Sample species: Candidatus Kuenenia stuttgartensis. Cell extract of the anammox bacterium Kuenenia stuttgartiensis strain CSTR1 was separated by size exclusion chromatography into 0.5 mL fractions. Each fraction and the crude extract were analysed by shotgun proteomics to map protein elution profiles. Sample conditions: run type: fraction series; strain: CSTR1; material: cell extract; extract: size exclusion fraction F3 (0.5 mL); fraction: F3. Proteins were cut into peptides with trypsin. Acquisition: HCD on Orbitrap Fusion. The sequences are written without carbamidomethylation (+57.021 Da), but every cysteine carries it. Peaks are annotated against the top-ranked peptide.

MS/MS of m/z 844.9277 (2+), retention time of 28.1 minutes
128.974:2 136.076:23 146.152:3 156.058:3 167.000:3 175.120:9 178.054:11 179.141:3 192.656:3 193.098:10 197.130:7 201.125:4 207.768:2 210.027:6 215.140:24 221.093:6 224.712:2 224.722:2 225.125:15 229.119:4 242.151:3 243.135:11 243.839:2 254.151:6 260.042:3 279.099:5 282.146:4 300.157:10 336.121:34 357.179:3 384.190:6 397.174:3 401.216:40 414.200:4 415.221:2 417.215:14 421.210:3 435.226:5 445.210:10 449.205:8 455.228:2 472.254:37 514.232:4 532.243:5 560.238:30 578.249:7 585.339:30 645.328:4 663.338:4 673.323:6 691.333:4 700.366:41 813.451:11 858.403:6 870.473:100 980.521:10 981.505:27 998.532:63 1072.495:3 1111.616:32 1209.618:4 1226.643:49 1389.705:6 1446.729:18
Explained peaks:
  175.12 y1 +R
  401.22 y3 +PE
  472.25 y4 +A
  585.34 y5 +I
  700.37 y6 +D
  813.45 y7 +I
  870.47 y8 +G
  998.53 y9 +Q
  1111.62 y10 +I
  1226.64 y11 +D
  1389.71 y12 +Y
  1446.73 y13 +G
  243.14 b2 +EL
  300.16 b3 +G
  578.25 b5 +YD
  691.33 b6 +I
  384.19 y3-NH3
  455.23 y4-NH3
  980.52 y9-H2O
  981.51 y9-NH3
  1209.62 y11-NH3
  225.13 b2-H2O
  282.15 b3-H2O
  445.21 b4-H2O
  560.24 b5-H2O
  673.32 b6-H2O
  858.40 b8-H2O
  215.14 a2
  663.34 a6
  193.10 internal GY-CO
  201.13 internal DI-CO
  221.09 internal GY
  229.12 internal DI
  242.15 internal IQ
  279.10 internal YD
  336.12 internal GYD
  357.18 internal DIQ
  414.20 internal DIQG
  449.21 internal LGYD
  136.08 immonium Y
First choice: ELGYDIQGIDIAPER - 99%
Cleavages seen: 12 of 14
Neutral mass: 1687.841 Da